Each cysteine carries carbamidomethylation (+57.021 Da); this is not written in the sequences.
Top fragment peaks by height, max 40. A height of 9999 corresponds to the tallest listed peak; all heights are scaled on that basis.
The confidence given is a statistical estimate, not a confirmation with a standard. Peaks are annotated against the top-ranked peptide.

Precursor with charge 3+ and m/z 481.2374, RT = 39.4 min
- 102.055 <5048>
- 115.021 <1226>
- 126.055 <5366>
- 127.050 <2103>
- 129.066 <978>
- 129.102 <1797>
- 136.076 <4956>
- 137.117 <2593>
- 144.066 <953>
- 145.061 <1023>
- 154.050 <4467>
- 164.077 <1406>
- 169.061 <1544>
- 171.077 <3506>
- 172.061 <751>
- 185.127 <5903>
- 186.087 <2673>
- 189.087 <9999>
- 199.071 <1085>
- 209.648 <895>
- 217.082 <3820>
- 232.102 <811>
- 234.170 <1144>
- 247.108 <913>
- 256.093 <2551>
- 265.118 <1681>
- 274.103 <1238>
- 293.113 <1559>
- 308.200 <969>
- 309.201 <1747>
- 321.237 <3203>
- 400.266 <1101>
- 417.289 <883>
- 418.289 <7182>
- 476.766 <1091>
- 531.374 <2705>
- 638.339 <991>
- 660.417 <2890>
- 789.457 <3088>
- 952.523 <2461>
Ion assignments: 185.127 y1 +R[Label:13C(6)15N(4)]; 321.237 y2 +K[Label:13C(6)15N(2)]; 418.289 y3 +P; 209.648 y3^2+; 531.374 y4 +I; 660.417 y5 +E; 789.457 y6 +E; 952.523 y7 +Y; 476.766 y7^2+; 217.082 b2 +SE; 274.103 b3 +G; 199.071 b2-H2O; 256.093 b3-H2O; 189.087 a2; 127.050 internal GS-H2O; 145.061 internal GS; 234.170 internal PK[Label:13C(6)15N(2)]; 265.118 internal EY-CO; 293.113 internal EY; 102.055 immonium E; 136.076 immonium Y
ID: SEGSEYEEIPK[Label:13C(6)15N(2)]R[Label:13C(6)15N(4)] (confidence 0.50) / SEGSEYEELPK[Label:13C(6)15N(2)]R[Label:13C(6)15N(4)] (confidence 0.50)
Measured neutral mass: 1440.690 Da

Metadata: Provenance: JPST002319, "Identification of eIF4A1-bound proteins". In terms of species, the sample is from Homo sapiens. The sample: strain: HEK293; material: cells; extract: streptavidin pulldown; silac mix: light naive cells vs heavy SBP-tagged eIF4A1-expressing cells. Protease for the digest: trypsin. The mass spectrometer used for acquisition was Q Exactive.